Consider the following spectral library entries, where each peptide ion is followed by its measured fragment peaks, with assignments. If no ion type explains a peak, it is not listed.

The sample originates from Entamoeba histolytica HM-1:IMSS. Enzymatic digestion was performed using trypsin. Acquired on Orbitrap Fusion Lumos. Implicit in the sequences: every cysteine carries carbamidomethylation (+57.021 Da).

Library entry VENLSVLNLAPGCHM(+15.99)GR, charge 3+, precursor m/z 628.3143
159.113 9 int SV-CO
175.119 7 y1
187.108 12 int SV
200.139 25 int NL-CO
201.123 53 a2
228.134 37 int NL
229.118 48 b2
232.141 11 y2
244.093 11 int EN
327.203 8 int VLN
341.219 8 int LNL
343.161 33 b3
383.674 11 y7-CH4SO++
396.225 11 int NLAP
414.235 7 int NLSV
415.674 44 y7++
451.193 12 y8++
733.288 7 y6
766.340 70 y7-CH4SO
830.339 100 y7
837.376 20 y8-CH4SO
901.375 30 y8
1014.461 11 y9
1064.505 12 y10-CH4SO
1128.501 13 y10
1241.590 9 y11
Estimated confidence: almost certain, 99%

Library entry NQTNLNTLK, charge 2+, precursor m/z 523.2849
129.102 93 y1-H2O
130.086 55 y1-NH3
147.113 100 y1
225.098 44 b2-H2O
226.082 41 b2-NH3
243.109 32 b2
260.197 22 y2
361.244 24 y3
457.261 13 y8-H2O++
457.759 14 y8-H2O++ isotope
475.288 29 y4
588.374 19 y5
702.414 39 y6
803.460 92 y7
Estimated confidence: almost certain, 99%

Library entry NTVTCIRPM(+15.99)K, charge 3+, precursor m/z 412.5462
129.102 58 y1-H2O
130.086 21 y1-NH3
147.113 36 y1
188.103 30 a2
294.148 20 y2
410.712 23 y6++
429.237 44 y7-CH4SO++
461.236 100 y7++
547.301 17 y4
660.385 29 y5
820.415 26 y6
857.466 15 y7-CH4SO
921.462 24 y7
Estimated confidence: almost certain, 99%